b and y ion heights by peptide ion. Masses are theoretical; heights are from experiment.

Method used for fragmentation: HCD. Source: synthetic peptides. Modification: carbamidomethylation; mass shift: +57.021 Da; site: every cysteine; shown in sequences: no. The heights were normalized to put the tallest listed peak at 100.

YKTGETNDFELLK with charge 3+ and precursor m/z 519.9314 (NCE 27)
Mz 147.113 relInt 51 id y1
Mz 260.197 relInt 35 id y2
Mz 290.142 relInt 5 id b5^2+
Mz 292.166 relInt 38 id b2
Mz 325.200 relInt 12 id y5^2+
Mz 340.666 relInt 13 id b6^2+
Mz 373.281 relInt 37 id y3
Mz 382.713 relInt 6 id y6^2+
Mz 393.213 relInt 5 id b3
Mz 397.688 relInt 11 id b7^2+
Mz 439.735 relInt 5 id y7^2+
Mz 450.235 relInt 2 id b4
Mz 455.201 relInt 23 id b8^2+
Mz 490.258 relInt 8 id y8^2+
Mz 502.324 relInt 73 id y4
Mz 528.735 relInt 3 id b9^2+
Mz 579.277 relInt 26 id b5
Mz 593.257 relInt 2 id b10^2+
Mz 633.814 relInt 9 id y11^2+
Mz 649.392 relInt 83 id y5
Mz 680.325 relInt 28 id b6
Mz 697.862 relInt 30 id y12^2+
Mz 764.419 relInt 100 id y6
Mz 794.368 relInt 7 id b7
Mz 878.462 relInt 38 id y7
Mz 909.395 relInt 16 id b8
Mz 979.509 relInt 10 id y8
Mz 1165.573 relInt 2 id y10
Mz 1185.506 relInt 3 id b10
Mz 1298.590 relInt 3 id b11

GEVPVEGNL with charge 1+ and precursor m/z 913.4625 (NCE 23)
Mz 286.140 relInt 2 id b3
Mz 383.193 relInt 5 id b4
Mz 432.209 relInt 5 id y4
Mz 482.261 relInt 5 id b5
Mz 611.304 relInt 19 id b6
Mz 628.330 relInt 100 id y6
Mz 668.325 relInt 7 id b7
Mz 727.398 relInt 8 id y7
Mz 782.368 relInt 9 id b8

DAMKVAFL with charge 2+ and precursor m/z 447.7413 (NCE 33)
Mz 132.102 relInt 100 id y1
Mz 187.071 relInt 37 id b2
Mz 279.170 relInt 41 id y2
Mz 318.112 relInt 13 id b3
Mz 350.207 relInt 3 id y3
Mz 446.207 relInt 13 id b4
Mz 449.276 relInt 3 id y4
Mz 545.275 relInt 33 id b5
Mz 577.371 relInt 18 id y5
Mz 616.312 relInt 64 id b6
Mz 708.411 relInt 21 id y6
Mz 763.381 relInt 9 id b7